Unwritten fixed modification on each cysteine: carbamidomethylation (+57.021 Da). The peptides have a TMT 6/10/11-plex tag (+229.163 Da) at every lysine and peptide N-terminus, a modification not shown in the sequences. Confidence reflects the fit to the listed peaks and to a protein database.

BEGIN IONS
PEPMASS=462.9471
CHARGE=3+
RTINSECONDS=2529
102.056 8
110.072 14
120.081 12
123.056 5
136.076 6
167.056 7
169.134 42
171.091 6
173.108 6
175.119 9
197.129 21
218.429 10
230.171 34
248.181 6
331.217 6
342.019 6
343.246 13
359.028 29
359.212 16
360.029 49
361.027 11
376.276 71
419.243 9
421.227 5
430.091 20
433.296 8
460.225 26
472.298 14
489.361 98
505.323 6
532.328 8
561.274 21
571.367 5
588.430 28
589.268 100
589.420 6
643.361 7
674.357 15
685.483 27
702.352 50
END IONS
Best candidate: DDEIPVLK
Posterior probability: 99%
Formula: C57[13C]8H109N11[15N]2O19
Calculated monoisotopic mass: 1385.8172 Da
Precursor mass error: +1.7 ppm
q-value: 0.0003
Neutral mass: 1385.819 Da
Order not fixed by the main ion series: D1-D2
Fragment assignments: 102.056 imm. E, 169.134 int PV-CO, 197.129 int PV, 230.171 cleaved tag, 343.246 y4²⁺, 376.276 y1, 460.225 b2, 489.361 y2, 561.274 a3, 588.430 y3, 589.268 b3, 674.357 a4, 685.483 y4, 702.352 b4

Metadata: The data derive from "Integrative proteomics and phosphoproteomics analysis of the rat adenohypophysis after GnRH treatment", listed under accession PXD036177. Sampled organism(s): Rattus norvegicus. Conditions of this sample: material: adenohypophysis; multiplexed conditions: negative control and GnRH (gonadorelin) treated. For digestion, trypsin was used. Spectra were acquired by HCD fragmentation; the instrument was Q Exactive HF.